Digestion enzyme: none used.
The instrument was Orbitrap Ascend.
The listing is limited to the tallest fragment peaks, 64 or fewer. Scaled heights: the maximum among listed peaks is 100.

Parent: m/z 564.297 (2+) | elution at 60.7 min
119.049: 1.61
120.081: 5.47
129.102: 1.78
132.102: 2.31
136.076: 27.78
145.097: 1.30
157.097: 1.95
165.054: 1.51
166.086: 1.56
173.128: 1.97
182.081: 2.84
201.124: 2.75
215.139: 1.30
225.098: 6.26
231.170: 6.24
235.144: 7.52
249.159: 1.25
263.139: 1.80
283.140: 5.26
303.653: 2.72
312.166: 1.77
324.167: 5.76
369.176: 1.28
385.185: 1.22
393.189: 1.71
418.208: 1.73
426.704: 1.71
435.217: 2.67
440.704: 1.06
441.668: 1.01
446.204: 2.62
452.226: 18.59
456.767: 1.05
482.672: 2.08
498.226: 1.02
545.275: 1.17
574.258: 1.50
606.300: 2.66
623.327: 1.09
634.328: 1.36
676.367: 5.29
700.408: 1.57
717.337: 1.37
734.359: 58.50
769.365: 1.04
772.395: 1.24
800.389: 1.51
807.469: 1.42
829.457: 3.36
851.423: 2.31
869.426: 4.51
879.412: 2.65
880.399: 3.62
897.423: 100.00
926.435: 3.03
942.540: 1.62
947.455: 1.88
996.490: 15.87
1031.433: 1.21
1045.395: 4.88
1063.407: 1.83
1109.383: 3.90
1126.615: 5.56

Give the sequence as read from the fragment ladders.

The precursor at m/z 564.297, charge 2+, has a neutral mass of 1126.579 Da.

y series | from C-terminus | start H2O + H+ (19.018):
y1 132.102: +113.084 = L/I
y2 231.170: +99.068 = V
y ion 676.367: +445.197 = an unassigned stretch
Whole peptide (MH+) minus the last y ion: 451.22 = an unassigned stretch

b series from the N-terminal end, starting value H+ (1.007):
b2 225.098: +224.091 = a gap, perhaps H + S
b3 324.167: +99.069 = V
b4 452.226: +128.059 = Q
b6 606.300: +154.074 = a gap, perhaps G + P
b7 734.359: +128.059 = Q
b8 897.423: +163.064 = Y
b9 996.490: +99.067 = V
Difference between MH+ less water and the last b ion: 113.09 = L/I

Combined: {224.091}VQ{154.074}QYVL. These steps give only the mass of each gap. Read L as L or I.

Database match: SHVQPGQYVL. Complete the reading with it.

- SH: calculated 224.091, observed 224.091
- PG: calculated 154.074, observed 154.074
The whole peptide comes to 1126.577 Da, against 1126.579 measured.

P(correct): 99%
Fragment ions: y1 132.102; imm. Y 136.076; b2 225.098; y2 231.170; internal YV-CO 235.144; internal YV 263.139; internal QPG 283.140; b6 2+ 303.653; b3 324.167; b8-NH3 2+ 440.704; internal PGQY 446.204; b4 452.226; internal PGQYV 545.275; b6 606.300; y6 676.367; b7-NH3 717.337; b7 734.359; a8 869.426; b8-H2O 879.412; b8-NH3 880.399; b8 897.423; b9 996.490